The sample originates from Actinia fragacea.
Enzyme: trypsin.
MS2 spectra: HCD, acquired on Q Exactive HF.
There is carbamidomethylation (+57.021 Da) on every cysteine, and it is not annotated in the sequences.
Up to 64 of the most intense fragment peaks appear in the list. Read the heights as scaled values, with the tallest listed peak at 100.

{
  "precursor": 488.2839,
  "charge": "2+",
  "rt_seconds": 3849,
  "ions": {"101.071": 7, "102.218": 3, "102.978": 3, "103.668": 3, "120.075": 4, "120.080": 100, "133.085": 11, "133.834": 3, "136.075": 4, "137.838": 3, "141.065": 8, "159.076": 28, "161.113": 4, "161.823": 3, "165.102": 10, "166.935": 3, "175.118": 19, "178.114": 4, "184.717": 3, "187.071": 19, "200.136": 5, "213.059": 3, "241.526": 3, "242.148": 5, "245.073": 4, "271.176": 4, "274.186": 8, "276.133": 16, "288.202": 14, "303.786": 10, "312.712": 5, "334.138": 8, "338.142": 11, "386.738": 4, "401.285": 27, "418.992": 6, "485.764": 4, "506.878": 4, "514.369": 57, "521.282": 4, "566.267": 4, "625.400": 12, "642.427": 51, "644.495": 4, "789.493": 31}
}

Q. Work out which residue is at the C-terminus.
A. Arginine [R].

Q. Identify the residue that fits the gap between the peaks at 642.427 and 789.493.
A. The spacing of 147.066 matches phenylalanine (F), whose residue mass is 147.068.

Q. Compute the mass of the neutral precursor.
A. Taking the proton mass 1.00728 off the m/z and then multiplying by 2 gives 974.553 Da.

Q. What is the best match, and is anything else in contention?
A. DAFQLLLR
Reliability: firm

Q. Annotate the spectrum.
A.
mz,ion
175.118,y1
288.202,y2
401.285,y3
514.369,y4
642.427,y5
789.493,y6
187.071,b2
334.138,b3
271.176,y2-NH3
625.400,y5-NH3
386.738,y6-NH3++
159.076,a2
242.148,int(QL)
276.133,int(FQ)
101.071,imm(Q)
120.080,imm(F)

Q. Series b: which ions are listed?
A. b2 and b3.

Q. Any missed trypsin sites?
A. Missed cleavages: none.

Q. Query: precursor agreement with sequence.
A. Taking 488.2847 as the calculated m/z, the error equals -1.7 ppm.

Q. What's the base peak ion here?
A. The ion at m/z 120.080 is imm(F), corresponding to the immonium ion of phenylalanine.